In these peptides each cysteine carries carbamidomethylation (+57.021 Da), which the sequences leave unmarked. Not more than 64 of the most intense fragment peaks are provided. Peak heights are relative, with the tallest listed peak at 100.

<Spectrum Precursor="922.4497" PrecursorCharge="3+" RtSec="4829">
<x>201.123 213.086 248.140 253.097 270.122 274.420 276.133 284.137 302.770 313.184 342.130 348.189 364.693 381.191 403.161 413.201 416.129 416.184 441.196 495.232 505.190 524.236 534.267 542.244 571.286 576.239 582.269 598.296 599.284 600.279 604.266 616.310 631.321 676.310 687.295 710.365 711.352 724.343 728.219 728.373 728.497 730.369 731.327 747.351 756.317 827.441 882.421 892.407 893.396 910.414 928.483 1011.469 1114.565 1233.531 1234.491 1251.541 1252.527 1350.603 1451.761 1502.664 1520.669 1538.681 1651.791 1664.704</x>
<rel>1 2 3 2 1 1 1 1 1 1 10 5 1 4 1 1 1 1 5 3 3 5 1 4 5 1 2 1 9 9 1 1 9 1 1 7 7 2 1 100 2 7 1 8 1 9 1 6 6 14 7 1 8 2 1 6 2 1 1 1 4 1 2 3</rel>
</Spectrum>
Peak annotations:
348.189 y3
534.267 y4
631.321 y5
728.373 y6
364.693 y6^2
827.441 y7
928.483 y8
1114.565 y9
276.133 b2
616.310 b6
747.351 b7
910.414 b8
1251.541 b11
1350.603 b12
1538.681 b14
710.365 y6-18
711.352 y6-17
403.161 b4-17
598.296 b6-18
599.284 b6-17
892.407 b8-18
1233.531 b11-18
1520.669 b14-18
248.140 a2
882.421 a8
201.123 internal VT
213.086 internal PD
342.130 internal PDE
381.191 internal PPW
441.196 internal PDEV
495.232 internal PPWN
505.190 internal YPDE
542.244 internal PDEVT
582.269 internal PPWNS
Candidates, best first:
#1 QFSGPVMYPDEVTSLWTVPPWNSK [almost certain]
Elemental formula: C129H185N29O37S
Precursor mass error: +2.4 ppm
Explained intensity: 79%
Bond coverage: 14 of 23
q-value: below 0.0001
From protein: Complex I-49kD (ND-49, Q9V4E0)
Residues: 51-74
Organism: Drosophila melanogaster
Measured neutral mass: 2764.327 Da
Stretches of unproven order: Q1-F2, S3-V6, P9-E11, T13-S14, N22-K24

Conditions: Source species: Drosophila melanogaster. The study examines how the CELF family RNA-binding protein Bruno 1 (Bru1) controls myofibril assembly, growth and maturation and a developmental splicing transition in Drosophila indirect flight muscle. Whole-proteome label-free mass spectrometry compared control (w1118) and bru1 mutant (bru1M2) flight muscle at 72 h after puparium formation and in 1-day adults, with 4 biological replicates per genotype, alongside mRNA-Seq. Experimental condition: material: flight muscle. Protease: trypsin. Spectra from Q Exactive HF, fragmentation method HCD.